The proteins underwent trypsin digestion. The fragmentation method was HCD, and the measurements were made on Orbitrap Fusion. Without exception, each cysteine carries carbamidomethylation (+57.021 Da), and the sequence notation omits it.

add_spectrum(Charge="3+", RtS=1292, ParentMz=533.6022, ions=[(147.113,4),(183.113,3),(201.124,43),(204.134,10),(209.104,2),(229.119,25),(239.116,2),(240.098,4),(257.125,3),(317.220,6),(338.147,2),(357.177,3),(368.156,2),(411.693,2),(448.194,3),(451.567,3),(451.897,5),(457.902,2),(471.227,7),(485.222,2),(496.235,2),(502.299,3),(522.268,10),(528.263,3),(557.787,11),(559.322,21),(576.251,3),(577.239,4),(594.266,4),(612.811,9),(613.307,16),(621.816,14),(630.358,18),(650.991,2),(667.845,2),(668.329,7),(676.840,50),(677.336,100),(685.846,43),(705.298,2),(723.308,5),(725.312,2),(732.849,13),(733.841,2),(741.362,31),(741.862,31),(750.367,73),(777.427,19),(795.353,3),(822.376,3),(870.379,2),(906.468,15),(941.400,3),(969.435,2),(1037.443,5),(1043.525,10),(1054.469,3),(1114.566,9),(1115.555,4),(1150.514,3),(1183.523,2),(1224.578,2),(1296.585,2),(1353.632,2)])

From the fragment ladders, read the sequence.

Precursor (3+) at m/z 533.6022: neutral mass 1597.785 Da.

y series, reading in from the C-terminus, initial value water plus a proton (19.018):
y1 147.113: +128.095 = K
y2 204.134: +57.021 = G
y3 317.220: +113.086 = L/I
y5 502.299: +185.079 = a gap that fits A + N, or G + Q (order open)
y6 559.322: +57.023 = G
y7 630.358: +71.036 = A
y8 777.427: +147.069 = F
y9 906.468: +129.041 = E
y10 1043.525: +137.057 = H
y11 1114.566: +71.041 = A
From the final y ion to the whole peptide (MH+): 484.23 = an open gap

With a proton (1.007) as the starting point, the b ladder from the N-terminus reads:
b2 229.119: +228.112 = a gap that fits D + L/I, or E + V, or M + P (order open)
b3 357.177: +128.058 = Q
b(n) 822.376: +465.199 = an open gap
b(n) 969.435: +147.059 = F

From b 357.177, y 1114.566 and the neutral mass: 128.06 = Q

So far the sequence reads [228.112]QQAHEFAG[185.079]LGK, with masses in place of the unread parts. Read L as L or I.

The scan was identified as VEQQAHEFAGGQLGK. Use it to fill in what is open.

Gap 228.112 -> VE (228.111)
Gap 185.079 -> GQ (185.080)
The whole peptide comes to 1597.785 Da, against 1597.785 measured.

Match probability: 99%
Marked peaks: 147.113 y_1 | 201.124 a_2 | 204.134 y_2 | 209.104 internal AH | 229.119 b_2 | 257.125 internal QQ | 317.220 y_3 | 338.147 internal AHE | 357.177 b_3 | 411.693 b_7^2 | 485.222 b_8^2 | 502.299 y_5 | 522.268 y_10^2 | 557.787 y_11^2 | 559.322 y_6 | 612.811 y_12-18^2 | 613.307 y_12-17^2 | 621.816 y_12^2 | 630.358 y_7 | 676.840 y_13-18^2 | 677.336 y_13-17^2 | 685.846 y_13^2 | 741.362 y_14-18^2 | 741.862 y_14-18^2 13C | 750.367 y_14^2 | 777.427 y_8 | 822.376 b_7 | 906.468 y_9 | 969.435 b_8 | 1043.525 y_10 | 1114.566 y_11